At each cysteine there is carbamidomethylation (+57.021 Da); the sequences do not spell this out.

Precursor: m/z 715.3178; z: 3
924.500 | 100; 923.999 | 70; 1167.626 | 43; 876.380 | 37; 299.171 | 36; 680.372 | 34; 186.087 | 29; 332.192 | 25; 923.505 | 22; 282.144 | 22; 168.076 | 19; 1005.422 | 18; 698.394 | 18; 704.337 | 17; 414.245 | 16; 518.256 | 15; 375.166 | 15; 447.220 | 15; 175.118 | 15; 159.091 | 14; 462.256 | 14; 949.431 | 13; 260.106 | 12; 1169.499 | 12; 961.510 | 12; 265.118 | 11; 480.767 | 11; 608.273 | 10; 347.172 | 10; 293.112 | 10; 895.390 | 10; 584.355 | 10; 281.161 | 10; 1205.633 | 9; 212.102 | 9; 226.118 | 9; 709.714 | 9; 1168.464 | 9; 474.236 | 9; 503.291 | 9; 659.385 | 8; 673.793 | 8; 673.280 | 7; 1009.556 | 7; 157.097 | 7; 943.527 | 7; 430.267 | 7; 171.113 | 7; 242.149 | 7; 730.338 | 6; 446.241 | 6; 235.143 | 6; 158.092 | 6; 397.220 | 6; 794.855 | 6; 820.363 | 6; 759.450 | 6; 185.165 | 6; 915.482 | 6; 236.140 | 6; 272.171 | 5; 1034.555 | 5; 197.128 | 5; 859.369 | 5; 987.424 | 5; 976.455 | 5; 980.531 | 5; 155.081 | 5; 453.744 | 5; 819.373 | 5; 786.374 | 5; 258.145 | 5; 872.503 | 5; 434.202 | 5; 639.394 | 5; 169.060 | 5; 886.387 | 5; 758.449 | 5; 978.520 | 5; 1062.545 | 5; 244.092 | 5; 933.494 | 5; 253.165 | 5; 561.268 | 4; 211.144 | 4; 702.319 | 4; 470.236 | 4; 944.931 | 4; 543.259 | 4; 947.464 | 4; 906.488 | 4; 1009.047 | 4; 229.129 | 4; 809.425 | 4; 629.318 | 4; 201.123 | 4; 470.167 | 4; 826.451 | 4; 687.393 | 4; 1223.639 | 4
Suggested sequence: GVMQSPGGYVYEGDWADGQK - probable, 90%
Monoisotopic mass: 2142.9317 Da | Error: -0.0 ppm | Cleavages seen: 9 of 19 | Taxon: Ruegeria pomeroyi
Identified fragments:
* 332.192 = y3
* 447.220 = y4
* 518.256 = y5
* 704.337 = y6
* 819.373 = y7
* 876.380 = y8
* 1005.422 = y9
* 157.097 = b2
* 976.455 = b10
* 258.145 = y2-NH3
* 987.424 = y9-H2O
* 859.369 = b9-H2O
* 159.091 = imm(W)

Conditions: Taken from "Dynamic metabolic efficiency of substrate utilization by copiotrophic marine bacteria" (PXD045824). The study's record names Alteromonas macleodii and Ruegeria pomeroyi DSS-3. Digested with trypsin. The experiment used Orbitrap Fusion as its mass spectrometer.